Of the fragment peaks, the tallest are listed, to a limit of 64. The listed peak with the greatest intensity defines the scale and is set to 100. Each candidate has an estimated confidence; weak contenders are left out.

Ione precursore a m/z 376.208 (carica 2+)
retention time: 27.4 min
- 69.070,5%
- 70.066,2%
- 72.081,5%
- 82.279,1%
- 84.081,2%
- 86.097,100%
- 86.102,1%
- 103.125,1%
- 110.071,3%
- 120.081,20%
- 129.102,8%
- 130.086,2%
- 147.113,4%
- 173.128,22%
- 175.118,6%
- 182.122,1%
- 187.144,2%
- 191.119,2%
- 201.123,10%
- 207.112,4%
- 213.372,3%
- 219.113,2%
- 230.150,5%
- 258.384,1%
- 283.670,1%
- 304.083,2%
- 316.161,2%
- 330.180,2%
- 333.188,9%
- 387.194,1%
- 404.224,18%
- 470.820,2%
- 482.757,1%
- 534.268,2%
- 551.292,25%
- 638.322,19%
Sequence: ISFASAR
Match confidence: confident
Explained intensity: 80%
Bonds covered: 5 of 6
What each peak is: {"imm L/I": 86.097, "imm F": 120.081, "a2": 173.128, "y1": 175.118, "FA-CO internal": 191.119, "b2": 201.123, "FA internal": 219.113, "y3-NH3": 316.161, "b3-H2O": 330.180, "y3": 333.188, "y4-NH3": 387.194, "y4": 404.224, "y5-NH3": 534.268, "y5": 551.292, "y6": 638.322}

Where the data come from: The analysed material came from Maribacter sp. MAR_2009_72. Proteolytic enzyme: trypsin. Spectra were recorded on Q Exactive HF using HCD fragmentation.